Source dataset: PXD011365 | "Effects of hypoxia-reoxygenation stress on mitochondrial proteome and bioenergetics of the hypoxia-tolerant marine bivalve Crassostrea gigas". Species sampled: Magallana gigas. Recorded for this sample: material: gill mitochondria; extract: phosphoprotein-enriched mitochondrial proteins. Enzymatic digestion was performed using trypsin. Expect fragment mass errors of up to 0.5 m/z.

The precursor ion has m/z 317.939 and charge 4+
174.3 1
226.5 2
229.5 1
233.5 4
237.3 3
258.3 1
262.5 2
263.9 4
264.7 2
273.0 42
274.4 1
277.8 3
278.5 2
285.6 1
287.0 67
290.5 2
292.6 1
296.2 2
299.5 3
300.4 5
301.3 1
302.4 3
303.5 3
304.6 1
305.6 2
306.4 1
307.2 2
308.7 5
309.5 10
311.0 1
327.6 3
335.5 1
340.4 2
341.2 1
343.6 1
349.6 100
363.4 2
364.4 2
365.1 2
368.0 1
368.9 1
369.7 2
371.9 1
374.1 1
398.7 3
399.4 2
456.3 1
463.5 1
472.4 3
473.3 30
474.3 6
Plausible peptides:
1. KSQEVPKPISR 0.98
Chemical formula: C55H97N17O17 | Theoretical neutral mass: 1267.7248 Da | Explained intensity: 62% | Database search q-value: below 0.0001 | Protein match: LIM domain and actin-binding protein 1 (CGI_10012729, K1QT91) | Location: 1175-1185 | Protein's organism: Magallana gigas | Precursor neutral mass: 1267.727 Da | Residues whose order the peaks leave open: K1-Q3, P6-K7, P8-R11
Assignments: 287.0 = b5++; 309.5 = y8+++; 349.6 = y6++; 472.4 = y4; 473.3 = b4; 474.3 = b4 isotope